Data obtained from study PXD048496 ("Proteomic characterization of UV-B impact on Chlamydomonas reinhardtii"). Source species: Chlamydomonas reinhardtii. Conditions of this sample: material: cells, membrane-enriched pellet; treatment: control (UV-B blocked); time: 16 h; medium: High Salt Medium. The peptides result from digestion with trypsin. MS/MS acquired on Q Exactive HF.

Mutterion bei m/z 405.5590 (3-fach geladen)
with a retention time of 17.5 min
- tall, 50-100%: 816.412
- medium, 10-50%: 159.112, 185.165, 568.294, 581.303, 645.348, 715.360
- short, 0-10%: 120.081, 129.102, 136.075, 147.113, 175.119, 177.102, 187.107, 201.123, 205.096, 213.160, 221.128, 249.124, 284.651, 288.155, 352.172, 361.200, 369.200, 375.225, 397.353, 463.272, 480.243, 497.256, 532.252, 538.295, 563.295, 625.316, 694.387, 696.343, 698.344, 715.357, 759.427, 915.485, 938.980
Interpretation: VISVTFAQHGR [99%]
Error: -1.3 ppm; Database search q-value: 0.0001; Order not fixed by the main ion series: V1-I2, H9-G10
Peaks accounted for: 175.119 [y1], 369.200 [y3], 497.256 [y4], 568.294 [y5], 284.651 [y5^2], 715.360 [y6], 816.412 [y7], 915.485 [y8], 213.160 [b2], 352.172 [y3-NH3], 698.344 [y6-NH3], 185.165 [a2], 159.112 [SV-CO internal], 187.107 [SV internal], 201.123 [IS internal], 221.128 [TF-CO internal], 249.124 [TF internal], 288.155 [SVT internal], 120.081 [immonium F]